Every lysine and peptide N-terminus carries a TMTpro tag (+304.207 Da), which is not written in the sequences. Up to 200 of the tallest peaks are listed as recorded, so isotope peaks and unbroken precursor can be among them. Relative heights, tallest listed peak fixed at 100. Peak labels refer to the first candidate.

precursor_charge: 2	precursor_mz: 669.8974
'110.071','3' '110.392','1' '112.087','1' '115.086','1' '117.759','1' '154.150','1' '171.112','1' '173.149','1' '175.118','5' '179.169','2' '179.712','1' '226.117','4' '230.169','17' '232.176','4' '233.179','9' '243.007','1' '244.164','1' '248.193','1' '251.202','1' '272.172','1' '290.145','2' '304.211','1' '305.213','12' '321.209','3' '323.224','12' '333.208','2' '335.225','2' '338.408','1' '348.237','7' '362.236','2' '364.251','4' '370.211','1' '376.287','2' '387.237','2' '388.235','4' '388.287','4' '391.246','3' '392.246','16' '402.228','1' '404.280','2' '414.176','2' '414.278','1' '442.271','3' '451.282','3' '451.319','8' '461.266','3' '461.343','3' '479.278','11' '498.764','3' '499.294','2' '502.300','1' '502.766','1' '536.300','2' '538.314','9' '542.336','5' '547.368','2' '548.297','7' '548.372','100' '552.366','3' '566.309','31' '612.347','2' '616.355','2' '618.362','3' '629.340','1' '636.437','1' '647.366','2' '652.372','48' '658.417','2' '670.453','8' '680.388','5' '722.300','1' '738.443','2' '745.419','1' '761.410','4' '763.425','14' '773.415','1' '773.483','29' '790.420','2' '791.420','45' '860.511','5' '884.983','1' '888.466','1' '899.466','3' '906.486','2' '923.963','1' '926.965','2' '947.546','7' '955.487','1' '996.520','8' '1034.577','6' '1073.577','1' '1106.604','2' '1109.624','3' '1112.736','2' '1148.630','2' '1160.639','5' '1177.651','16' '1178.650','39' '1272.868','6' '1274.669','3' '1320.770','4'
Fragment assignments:
226.12: int(PQ)
305.21: tag ion
364.25: a1
392.25: b1
451.28: a2
451.32: y1
461.27: b2-18
479.28: b2
538.31: a3
548.30: b3-18
548.37: y2
566.31: b3
658.42: y3-18
763.43: a5
773.42: b5-18
773.48: y4
791.42: b5
860.51: y5
888.47: b6
947.55: y6
Top hit: SSSPQPK
P(correct): 0.90
Theoretical neutral mass: 1337.7800 Da | Precursor error: +0.2 ppm | Order taken from the database: P4-Q5

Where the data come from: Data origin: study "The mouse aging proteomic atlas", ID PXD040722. The biological material was derived from Mus musculus. Enzyme: trypsin. The instrument was Orbitrap Fusion Lumos.